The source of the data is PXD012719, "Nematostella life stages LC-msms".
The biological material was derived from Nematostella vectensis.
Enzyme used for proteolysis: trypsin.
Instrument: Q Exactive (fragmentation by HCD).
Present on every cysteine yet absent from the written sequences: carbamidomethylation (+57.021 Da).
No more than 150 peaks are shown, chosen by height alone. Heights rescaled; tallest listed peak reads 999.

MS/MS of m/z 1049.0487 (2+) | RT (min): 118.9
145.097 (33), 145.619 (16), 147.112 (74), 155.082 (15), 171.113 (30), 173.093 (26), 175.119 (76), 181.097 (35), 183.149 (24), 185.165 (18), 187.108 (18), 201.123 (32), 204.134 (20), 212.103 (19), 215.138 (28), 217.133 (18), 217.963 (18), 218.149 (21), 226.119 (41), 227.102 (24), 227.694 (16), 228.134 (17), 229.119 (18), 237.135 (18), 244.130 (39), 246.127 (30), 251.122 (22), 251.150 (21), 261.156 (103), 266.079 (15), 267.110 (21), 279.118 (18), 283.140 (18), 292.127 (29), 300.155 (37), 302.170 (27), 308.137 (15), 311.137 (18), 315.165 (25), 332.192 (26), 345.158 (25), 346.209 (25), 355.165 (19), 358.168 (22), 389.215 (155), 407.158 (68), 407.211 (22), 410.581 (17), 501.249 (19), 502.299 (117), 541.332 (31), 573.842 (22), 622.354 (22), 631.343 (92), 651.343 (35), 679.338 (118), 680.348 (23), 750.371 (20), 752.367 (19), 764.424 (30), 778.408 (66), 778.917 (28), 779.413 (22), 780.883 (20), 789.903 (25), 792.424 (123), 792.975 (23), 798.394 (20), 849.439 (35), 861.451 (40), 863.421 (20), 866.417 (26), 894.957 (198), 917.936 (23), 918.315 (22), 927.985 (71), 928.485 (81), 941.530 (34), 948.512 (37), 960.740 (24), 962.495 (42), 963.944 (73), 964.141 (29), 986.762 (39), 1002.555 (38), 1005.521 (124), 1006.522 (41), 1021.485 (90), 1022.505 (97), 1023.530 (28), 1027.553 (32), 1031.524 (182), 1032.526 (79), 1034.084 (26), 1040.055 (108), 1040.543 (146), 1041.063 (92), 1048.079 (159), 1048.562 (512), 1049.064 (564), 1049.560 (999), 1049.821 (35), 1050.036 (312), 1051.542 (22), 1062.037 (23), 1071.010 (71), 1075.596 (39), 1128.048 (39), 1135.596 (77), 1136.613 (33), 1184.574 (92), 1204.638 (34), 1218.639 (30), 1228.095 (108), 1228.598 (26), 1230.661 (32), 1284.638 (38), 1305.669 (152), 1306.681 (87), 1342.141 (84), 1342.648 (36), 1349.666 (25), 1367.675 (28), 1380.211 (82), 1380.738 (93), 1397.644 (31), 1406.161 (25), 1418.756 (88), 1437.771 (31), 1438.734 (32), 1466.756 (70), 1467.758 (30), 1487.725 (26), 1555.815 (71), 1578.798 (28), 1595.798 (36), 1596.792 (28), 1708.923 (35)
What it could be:
  IEGLEHLTELTMVELGANK, 99%
Modifications: none
Theoretical neutral mass: 2096.0824 Da
Precursor mass error: +0.2 ppm
Intensity explained: 29%
Order not fixed by the main ion series: I1-E2, L4-E5
Peak annotations: 147.112 = y1 | 171.113 = int GL | 201.123 = int VE-CO | 215.138 = a2 | 229.119 = int VE | 244.130 = y2-NH3 | 251.150 = int HL | 261.156 = y2 | 267.110 = int EH | 300.155 = b3 | 315.165 = y3-NH3 | 332.192 = y3 | 389.215 = y4 | 502.299 = y5 | 631.343 = y6 | 651.343 = a6 | 679.338 = b6 | 778.408 = y14²⁺ | 792.424 = b7 | 798.394 = b14²⁺ | 861.451 = y8 | 927.985 = y17²⁺ | 928.485 = y17²⁺ 13C | 962.495 = y9 | 1022.505 = b9 | 1040.055 = parent-H2O²⁺ | 1040.543 = parent-NH3²⁺ | 1135.596 = b10 | 1204.638 = y11 | 1218.639 = b11-H2O | 1305.669 = y12 | 1306.681 = y12 13C | 1349.666 = b12-H2O | 1367.675 = b12 | 1418.756 = y13 | 1466.756 = b13 | 1467.758 = b13 13C | 1555.815 = y14 | 1595.798 = b14 | 1596.792 = b14 13C